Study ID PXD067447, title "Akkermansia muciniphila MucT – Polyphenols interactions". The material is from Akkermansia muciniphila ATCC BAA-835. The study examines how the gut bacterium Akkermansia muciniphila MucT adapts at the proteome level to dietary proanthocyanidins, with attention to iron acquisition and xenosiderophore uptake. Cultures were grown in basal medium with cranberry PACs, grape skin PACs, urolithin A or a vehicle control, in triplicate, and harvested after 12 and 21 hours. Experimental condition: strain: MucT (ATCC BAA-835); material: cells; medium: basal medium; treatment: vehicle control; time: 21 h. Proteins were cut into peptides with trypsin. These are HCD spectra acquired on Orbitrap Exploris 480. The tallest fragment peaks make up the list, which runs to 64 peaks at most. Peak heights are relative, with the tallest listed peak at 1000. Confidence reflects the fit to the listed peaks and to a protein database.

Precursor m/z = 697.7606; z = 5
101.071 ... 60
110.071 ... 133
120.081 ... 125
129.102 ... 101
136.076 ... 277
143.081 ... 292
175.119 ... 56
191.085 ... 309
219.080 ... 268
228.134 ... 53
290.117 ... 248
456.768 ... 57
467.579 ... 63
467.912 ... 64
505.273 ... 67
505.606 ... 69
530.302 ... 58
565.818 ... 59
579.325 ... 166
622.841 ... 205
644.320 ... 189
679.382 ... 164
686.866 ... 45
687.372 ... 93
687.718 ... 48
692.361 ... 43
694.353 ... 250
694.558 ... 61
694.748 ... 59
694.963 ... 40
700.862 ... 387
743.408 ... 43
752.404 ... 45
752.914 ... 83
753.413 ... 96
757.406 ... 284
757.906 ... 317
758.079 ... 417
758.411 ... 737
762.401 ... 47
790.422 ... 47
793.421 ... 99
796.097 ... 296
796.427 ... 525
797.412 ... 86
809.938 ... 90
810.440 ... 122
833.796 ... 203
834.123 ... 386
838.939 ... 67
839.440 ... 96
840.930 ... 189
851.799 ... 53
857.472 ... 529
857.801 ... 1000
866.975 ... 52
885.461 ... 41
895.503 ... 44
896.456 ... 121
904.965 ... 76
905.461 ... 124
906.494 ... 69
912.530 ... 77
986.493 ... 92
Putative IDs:
* HGANPHFLRDAALLYQSACHTFKLVDGAYIR (probable, 90%)
Mods: none; Chemical formula: C158H238N46O42S; Monoisotopic mass: 3483.7622 Da; Share of listed intensity explained: 31%; Bond coverage: 10 of 30; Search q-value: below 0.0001; Species: Akkermansia muciniphila; Order not fixed by the main ion series: H1-A12, A18-L24, G27-I30
Assignments:
mz,ion
175.12,y1
579.33,y5
694.35,y6
793.42,y7
797.41,y14 2+
840.93,y15 2+
904.97,y16 2+
986.49,y17 2+
644.32,b12 2+
700.86,b13 2+
467.58,b13 3+
757.41,b14 2+
505.27,b14 3+
838.94,b15 2+
101.07,imm(Q)
110.07,imm(H)
120.08,imm(F)
136.08,imm(Y)
467.91,b13 3+ M+1
505.61,b14 3+ M+1
757.91,b14 2+ M+1
839.44,b15 2+ M+1
905.46,y16 2+ M+1